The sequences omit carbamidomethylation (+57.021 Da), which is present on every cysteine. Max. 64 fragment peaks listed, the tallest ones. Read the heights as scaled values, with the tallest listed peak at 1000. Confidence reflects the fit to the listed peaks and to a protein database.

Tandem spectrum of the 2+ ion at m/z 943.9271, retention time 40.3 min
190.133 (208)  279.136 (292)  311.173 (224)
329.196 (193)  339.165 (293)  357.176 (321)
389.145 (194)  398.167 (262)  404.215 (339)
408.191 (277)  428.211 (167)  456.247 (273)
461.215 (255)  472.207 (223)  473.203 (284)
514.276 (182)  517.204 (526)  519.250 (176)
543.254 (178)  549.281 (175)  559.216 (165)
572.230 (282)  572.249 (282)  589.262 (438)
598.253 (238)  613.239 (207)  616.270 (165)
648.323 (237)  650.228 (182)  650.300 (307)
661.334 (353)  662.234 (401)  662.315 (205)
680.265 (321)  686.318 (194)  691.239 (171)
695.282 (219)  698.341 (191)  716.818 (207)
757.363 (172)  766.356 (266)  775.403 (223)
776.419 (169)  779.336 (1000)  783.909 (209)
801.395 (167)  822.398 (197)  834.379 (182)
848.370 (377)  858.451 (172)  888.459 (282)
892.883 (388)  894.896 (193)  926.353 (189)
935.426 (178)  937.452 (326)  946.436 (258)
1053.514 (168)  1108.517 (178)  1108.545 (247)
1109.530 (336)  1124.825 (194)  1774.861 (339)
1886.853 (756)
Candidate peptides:
* ENLCYVGYNIEQEQK	probable
Calculated monoisotopic mass: 1885.8516 Da
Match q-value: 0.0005
Order not shown by the fragments: E1-N2, G7-Y8, N9-Q12, E13-K15
Annotation: y3+ 404.215 | y7+ 888.459 | y9+ 1108.517 | y13++ 822.398 | b3+ 357.176 | b4+ 517.204 | b5+ 680.265 | b6+ 779.336 | y6-NH3+ 757.363 | b3-H2O+ 339.165 | p-NH3++ 935.426 | p+ 1886.853

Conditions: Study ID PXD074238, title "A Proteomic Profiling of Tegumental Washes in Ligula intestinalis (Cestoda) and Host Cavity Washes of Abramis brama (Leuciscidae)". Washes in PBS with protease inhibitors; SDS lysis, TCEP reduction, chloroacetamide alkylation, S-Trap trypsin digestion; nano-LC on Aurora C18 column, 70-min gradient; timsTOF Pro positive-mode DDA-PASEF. Conditions of this sample: extract: PBS wash with protease inhibitors. Digestion enzyme: trypsin. Instrument = timsTOF Pro.